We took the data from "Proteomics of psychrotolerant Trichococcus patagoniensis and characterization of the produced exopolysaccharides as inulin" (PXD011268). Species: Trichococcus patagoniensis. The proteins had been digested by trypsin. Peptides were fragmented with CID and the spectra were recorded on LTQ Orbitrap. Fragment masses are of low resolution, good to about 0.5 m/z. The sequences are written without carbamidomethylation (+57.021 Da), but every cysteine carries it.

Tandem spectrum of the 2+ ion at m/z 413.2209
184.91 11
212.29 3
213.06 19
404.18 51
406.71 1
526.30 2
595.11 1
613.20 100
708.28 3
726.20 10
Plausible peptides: {"VLSESYK": "99%"}
Molecular formula: C37H60N8O13
Bond coverage: 2 of 6
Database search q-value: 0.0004
Protein: Aspartokinase (C8U37_105124, A0A2T5IN30)
Residues: 159-165
Order taken from the database: S3-K7
Annotation: {"184.91": "a2", "213.06": "b2", "404.18": "parent-H2O^2", "595.11": "y5-H2O", "613.20": "y5", "708.28": "y6-H2O", "726.20": "y6"}